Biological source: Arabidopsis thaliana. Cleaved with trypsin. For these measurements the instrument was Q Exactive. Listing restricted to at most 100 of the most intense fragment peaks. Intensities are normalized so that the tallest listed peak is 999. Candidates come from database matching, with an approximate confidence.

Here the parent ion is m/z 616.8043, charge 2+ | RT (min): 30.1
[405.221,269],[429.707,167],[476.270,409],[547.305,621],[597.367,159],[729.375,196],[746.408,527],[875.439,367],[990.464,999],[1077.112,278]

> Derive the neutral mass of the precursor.
M = (m/z − 1.00728) × 2 = 1231.594 Da.

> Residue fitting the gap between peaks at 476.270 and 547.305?
The gap is 71.035, which matches alanine (A), residue mass 71.037.

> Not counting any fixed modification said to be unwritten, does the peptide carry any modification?
No reportable modification.

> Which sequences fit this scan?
{"ELDEQAAAVMR": "99%"}

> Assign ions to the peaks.
y9: 990.464
y5: 547.305
y7: 746.408
y4: 476.270
y8: 875.439
y3: 405.221
y7-17: 729.375
y8-17(2+): 429.707

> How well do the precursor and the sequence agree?
The m/z calculates to 616.8006, so the error is +6.0 ppm.

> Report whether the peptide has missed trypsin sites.
Count: 0.

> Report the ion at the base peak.
You are looking at y9 at m/z 990.464, which corresponds to the last 9 residues (DEQAAAVMR), charge 1+.

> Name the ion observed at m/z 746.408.
Identity of m/z 746.408: y7 - the last 7 residues (QAAAVMR), charge 1+.